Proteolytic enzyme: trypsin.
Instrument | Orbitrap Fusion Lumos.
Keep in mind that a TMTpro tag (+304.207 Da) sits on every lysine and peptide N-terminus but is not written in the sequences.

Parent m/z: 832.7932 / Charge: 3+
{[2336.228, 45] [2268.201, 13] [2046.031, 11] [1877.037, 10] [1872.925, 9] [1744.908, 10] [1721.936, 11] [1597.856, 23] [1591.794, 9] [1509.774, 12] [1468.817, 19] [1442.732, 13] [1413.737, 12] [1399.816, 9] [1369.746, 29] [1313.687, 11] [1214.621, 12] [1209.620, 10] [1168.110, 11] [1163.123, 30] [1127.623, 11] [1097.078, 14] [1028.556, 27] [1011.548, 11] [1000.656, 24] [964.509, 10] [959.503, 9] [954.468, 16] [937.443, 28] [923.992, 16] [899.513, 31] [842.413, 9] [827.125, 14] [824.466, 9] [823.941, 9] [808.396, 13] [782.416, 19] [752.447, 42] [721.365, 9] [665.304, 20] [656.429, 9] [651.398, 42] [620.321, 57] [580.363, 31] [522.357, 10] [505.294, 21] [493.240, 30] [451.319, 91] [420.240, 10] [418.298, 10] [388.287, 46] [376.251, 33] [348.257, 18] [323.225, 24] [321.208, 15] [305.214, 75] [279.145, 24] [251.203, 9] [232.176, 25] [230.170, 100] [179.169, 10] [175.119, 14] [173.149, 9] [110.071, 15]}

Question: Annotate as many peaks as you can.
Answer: 451.32 is y1; 580.36 is y2; 651.40 is y3; 752.45 is y4; 899.51 is y5; 1028.56 is y6; 1127.62 is y7; 1877.04 is y11; 376.25 is b1; 505.29 is b2; 620.32 is b3; 721.37 is b4; 808.40 is b5; 937.44 is b6; 1369.75 is b7; 1468.82 is b8; 1597.86 is b9; 1744.91 is b10; 2046.03 is b13; 348.26 is a1; 827.13 is parent-NH3^3; 305.21 is cleaved tag

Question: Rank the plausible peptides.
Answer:
  AEDTSEKVEFTAEK	99%